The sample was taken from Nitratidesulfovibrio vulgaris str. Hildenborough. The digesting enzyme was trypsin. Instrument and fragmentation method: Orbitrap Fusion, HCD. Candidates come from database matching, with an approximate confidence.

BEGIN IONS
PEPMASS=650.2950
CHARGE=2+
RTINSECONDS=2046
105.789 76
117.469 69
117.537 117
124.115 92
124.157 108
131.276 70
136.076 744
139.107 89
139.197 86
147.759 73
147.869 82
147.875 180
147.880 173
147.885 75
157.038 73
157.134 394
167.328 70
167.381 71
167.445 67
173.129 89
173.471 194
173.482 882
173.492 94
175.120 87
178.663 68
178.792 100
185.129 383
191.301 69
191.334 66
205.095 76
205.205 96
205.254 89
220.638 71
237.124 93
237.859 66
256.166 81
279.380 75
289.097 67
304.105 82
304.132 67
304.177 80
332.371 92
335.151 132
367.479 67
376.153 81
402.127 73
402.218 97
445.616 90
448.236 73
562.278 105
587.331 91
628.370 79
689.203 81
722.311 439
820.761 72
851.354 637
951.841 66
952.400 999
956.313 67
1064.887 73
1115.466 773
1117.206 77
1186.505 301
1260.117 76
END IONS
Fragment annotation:
175.12  y1 +R
335.15  y2 +C(+57.02)
448.24  y3 +L
562.28  y4 +N
722.31  y5 +C(+57.02)
851.35  y6 +E
952.40  y7 +T
1115.47  y8 +Y
1186.51  y9 +A
185.13  b2 +IA
157.13  a2
136.08  immonium Y
Matches:
#1 IAYTEC(+57.02)NLC(+57.02)R	99%
Theoretical neutral mass: 1298.5747 Da | Precursor mass error: +0.5 ppm | Explained intensity: 49% | Protein: Ferredoxin, 4Fe-4S, putative (DVU_0264, Q72FF0) | Position in protein: 101-110 | Specificity: one end was not made by the enzyme